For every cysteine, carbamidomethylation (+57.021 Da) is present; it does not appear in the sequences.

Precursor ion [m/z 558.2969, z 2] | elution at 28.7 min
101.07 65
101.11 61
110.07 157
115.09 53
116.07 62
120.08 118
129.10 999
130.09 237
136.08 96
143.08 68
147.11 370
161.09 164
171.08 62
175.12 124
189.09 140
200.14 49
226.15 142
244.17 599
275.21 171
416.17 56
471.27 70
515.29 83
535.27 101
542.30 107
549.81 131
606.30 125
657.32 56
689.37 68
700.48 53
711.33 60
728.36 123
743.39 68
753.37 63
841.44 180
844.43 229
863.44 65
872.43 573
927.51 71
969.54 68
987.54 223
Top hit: TSGLRPMEPK
Certainty: firm, 99%
PTMs: none | Formula: C47H82N14O15S | Explained intensity: 60% | Bond coverage: 5 of 9 | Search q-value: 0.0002 | Source protein: Glycylpeptide N-tetradecanoyltransferase 2 (NMT2, O60551) | Location: 337-346
Annotation:
- y1-H2O, 129.10
- y2, 244.17
- b8, 872.43
- y1, 147.11
- y1-NH3, 130.09
- a8, 844.43
- a2, 161.09
- y2-H2O, 226.15
- b2, 189.09
- b5, 515.29
- y8, 927.51
- b7, 743.39
- b2-H2O, 171.08
- immonium K, 101.11

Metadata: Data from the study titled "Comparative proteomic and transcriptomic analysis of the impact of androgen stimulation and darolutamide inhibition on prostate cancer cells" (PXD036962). The sample is from Homo sapiens. Sample conditions: strain: VCaP; material: prostate cancer cell line. Peptides were produced with trypsin as the protease. Spectra were acquired by HCD fragmentation; the instrument was Q Exactive Plus.